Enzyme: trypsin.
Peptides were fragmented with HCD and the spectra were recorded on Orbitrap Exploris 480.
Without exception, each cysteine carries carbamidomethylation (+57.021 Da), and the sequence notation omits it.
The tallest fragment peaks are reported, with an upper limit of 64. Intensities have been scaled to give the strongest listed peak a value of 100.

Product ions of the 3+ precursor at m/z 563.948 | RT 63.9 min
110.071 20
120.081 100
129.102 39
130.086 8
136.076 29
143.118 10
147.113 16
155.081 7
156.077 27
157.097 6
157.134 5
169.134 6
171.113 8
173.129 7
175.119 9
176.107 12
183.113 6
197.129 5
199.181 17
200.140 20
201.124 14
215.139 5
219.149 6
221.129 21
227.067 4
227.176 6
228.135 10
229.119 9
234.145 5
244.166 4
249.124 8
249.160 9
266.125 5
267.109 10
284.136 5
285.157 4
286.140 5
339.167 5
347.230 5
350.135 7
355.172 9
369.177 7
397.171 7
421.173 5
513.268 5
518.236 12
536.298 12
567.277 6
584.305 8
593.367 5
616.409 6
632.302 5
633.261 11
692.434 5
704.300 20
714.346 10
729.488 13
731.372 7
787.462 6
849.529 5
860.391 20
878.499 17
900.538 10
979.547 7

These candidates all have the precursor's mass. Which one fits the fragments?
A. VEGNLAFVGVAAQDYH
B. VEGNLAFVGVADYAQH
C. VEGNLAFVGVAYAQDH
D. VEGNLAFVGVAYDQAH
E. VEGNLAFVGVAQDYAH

Option B: VEGNLAFVGVADYAQH. Matched ions (b and y): 9 for A, 12 for B, 9 for C, 10 for D and 9 for E.

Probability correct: 0.99
Fragment annotation: y1+ at 156.077, y2+ at 284.136, y3+ at 355.172, y4+ at 518.236, y5+ at 633.261, y6+ at 704.300, y8+ at 860.391, b2+ at 229.119, b3+ at 286.140, b5+ at 513.268, b6+ at 584.305, b7+ at 731.372, y2-H2O+ at 266.125, y2-NH3+ at 267.109, b6-NH3+ at 567.277, b7-NH3+ at 714.346, a2+ at 201.124, internal-VG-CO at 129.102, internal-VA-CO at 143.118, internal-VG at 157.097, internal-VA at 171.113, internal-NL-CO at 200.140, internal-NL at 228.135, internal-GNL at 285.157, internal-ADY at 350.135, internal-ADYA at 421.173, immonium H at 110.071, immonium F at 120.081, immonium Y at 136.076